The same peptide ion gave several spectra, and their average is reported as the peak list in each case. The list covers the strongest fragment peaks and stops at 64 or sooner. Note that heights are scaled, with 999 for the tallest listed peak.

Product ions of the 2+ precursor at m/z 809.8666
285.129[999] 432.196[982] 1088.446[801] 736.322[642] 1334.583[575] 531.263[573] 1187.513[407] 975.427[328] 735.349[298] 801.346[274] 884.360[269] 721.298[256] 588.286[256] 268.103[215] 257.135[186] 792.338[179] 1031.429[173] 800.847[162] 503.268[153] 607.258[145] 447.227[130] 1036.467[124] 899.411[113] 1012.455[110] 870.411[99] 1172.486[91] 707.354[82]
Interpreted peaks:
* 447.227 = y3 +WNK
* 607.258 = y4 +C(cam)
* 721.298 = y5 +N
* 884.360 = y6 +Y
* 1031.429 = y7 +F
* 1088.446 = y8 +G
* 1187.513 = y9 +V
* 1334.583 = y10 +F
* 736.322 = y11++ +H
* 285.129 = b2 +FH
* 432.196 = b3 +F
* 531.263 = b4 +V
* 588.286 = b5 +G
* 735.349 = b6 +F
* 1012.455 = b8 +YN
* 1172.486 = b9 +C(cam)
* 257.135 = a2
* 503.268 = a4
* 707.354 = a6
* 800.847 = precursor-H2O++
* 801.346 = precursor-NH3++
Match: FHFVGFYNC(cam)WNK
Probability: 99%
Could also be: -
Calculated mass: 1617.7187 Da
Explained intensity: 88%
Bond coverage: 9 of 11
Stretches of unproven order: W10-K12

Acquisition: Biological source: Zea mays. Ions fragmented via CID.